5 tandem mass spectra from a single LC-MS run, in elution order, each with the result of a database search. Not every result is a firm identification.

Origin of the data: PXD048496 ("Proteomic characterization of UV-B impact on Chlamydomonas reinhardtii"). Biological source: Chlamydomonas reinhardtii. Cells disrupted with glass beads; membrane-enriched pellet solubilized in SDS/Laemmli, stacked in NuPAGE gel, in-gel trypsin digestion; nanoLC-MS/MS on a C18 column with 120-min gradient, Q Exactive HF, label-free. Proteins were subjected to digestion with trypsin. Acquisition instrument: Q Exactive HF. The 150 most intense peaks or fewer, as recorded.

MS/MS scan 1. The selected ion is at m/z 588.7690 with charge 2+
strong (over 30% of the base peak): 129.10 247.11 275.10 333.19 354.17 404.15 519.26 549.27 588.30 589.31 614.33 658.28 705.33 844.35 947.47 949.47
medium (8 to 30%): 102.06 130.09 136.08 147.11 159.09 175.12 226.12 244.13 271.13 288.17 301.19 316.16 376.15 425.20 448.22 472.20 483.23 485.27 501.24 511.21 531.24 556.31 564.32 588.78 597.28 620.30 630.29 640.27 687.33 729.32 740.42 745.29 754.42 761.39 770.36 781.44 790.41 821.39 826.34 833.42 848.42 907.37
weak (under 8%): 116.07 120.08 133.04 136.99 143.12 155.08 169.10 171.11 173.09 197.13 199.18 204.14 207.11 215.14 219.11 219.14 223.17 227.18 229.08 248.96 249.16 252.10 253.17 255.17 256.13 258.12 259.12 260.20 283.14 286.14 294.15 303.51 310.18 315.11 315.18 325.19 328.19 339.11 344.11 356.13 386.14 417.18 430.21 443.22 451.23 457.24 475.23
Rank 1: (fo)-EADKWADWK
Probability correct: 85%
Mass error: -1.1 ppm
Cleavages seen: 7 of 8
Measured neutral mass: 1175.523 Da
Fragment annotation:
y2: 333.19
y5: 705.33
b7: 844.35
y1-H2O: 129.10
y4: 519.26
b5: 658.28
y4-H2O: 501.24
y2-NH3: 316.16
imm(W): 159.09
b6: 729.32
b5-H2O: 640.27
y5-H2O: 687.33
b7-H2O: 826.34
y1: 147.11
y3: 448.22
y1-NH3: 130.09
imm(E): 102.06
b4: 472.20
b2: 229.08
y3-H2O: 430.21
b3: 344.11

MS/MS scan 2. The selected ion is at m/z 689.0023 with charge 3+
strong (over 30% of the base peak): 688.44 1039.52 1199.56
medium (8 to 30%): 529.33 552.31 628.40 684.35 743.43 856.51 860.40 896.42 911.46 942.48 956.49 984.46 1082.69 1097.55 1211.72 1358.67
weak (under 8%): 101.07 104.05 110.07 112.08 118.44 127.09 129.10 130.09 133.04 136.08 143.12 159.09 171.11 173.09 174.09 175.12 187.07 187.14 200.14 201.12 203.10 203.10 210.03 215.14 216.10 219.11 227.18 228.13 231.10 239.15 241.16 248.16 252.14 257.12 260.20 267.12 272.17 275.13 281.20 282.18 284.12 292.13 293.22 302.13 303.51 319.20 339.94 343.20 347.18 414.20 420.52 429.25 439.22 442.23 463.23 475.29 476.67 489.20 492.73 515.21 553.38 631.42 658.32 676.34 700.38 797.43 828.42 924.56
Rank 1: ATEIAGPPQC(cam)PNEFLTYR picked at isotope +1
Probability correct: 99%
Cleavages seen: 7 of 17
Measured neutral mass: 2063.985 Da (M+1 peak)
Fragment annotation:
y8: 1039.52
y4: 552.31
y6: 828.42
imm(Y): 136.08
b3-H2O: 284.12
y1: 175.12
y3: 439.22
b3: 302.13
b2: 173.09
imm(Q): 101.07
imm(C(cam)): 133.04

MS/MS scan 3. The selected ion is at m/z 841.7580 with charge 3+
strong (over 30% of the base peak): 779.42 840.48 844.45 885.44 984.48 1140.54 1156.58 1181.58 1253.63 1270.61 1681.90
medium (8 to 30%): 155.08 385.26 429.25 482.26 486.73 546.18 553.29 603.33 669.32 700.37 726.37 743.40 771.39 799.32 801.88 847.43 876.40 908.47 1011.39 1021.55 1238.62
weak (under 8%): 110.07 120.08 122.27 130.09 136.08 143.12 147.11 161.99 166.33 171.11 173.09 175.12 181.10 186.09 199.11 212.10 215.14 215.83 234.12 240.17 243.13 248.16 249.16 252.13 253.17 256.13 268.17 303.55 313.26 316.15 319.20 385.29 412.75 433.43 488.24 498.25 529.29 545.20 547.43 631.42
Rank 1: GPIQNLD(-h2o)DHLANPTAVNAFAYATK
Probability correct: 40%
Competing matches: GPIQNLDD(-h2o)HLANPTAVNAFAYATK (prob. 40%)
Measured neutral mass: 2522.252 Da
Fragment annotation for the first candidate:
y8: 885.44
b11: 1156.58
b12: 1270.61
y7: 771.39
y5: 553.29
y6: 700.37
b2: 155.08
b9++: 486.73
y4: 482.26
y3: 319.20
y2: 248.16
a3: 240.17
imm(Y): 136.08
y1: 147.11
b3: 268.17
y2 isotope: 249.16
imm(H): 110.07
imm(F): 120.08
y1-NH3: 130.09

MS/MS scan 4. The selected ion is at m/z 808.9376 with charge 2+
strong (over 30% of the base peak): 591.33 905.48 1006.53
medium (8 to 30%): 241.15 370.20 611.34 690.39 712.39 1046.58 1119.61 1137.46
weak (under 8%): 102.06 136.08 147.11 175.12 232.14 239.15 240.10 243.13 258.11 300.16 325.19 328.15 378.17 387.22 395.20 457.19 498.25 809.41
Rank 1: (fo)-VLEQLTSQVPVYGR
Probability correct: 90%
Mass error: +2.3 ppm
Cleavages seen: 10 of 13
Measured neutral mass: 1615.861 Da
Fragment annotation:
y9: 1006.53
y5: 591.33
y8: 905.48
y10: 1119.61
b3: 370.20
y6: 690.39
b2: 241.15
b5: 611.34
b4: 498.25
y3: 395.20
y3-NH3: 378.17
y2: 232.14
int(EQ): 258.11
int(LE): 243.13
int(QVP): 325.19
y1: 175.12
int(EQ-H2O): 240.10
imm(Y): 136.08
imm(E): 102.06

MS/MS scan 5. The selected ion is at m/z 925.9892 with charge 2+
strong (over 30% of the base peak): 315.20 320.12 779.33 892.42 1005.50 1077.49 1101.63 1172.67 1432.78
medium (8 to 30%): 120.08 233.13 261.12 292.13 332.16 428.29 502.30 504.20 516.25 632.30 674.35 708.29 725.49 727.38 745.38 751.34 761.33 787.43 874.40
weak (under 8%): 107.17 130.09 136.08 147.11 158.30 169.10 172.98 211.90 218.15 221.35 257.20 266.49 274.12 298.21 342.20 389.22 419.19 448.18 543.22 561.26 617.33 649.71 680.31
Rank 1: (fo)-SGFVPYAGDGFALLLPAK
Probability correct: 80%
Measured neutral mass: 1849.964 Da
Fragment annotation:
y14: 1432.78
b3: 320.12
y3: 315.20
y11: 1101.63
y12: 1172.67
a3: 292.13
imm(F): 120.08
int(PYAGD): 504.20
y4: 428.29
int(PY-CO): 233.13
int(PYA): 332.16
b5: 516.25
y7: 725.49
int(PY): 261.12
b4: 419.19
int(GFAL): 389.22
y1: 147.11
y2: 218.15
int(ALL): 298.21
int(PA): 169.10
y1-NH3: 130.09
imm(Y): 136.08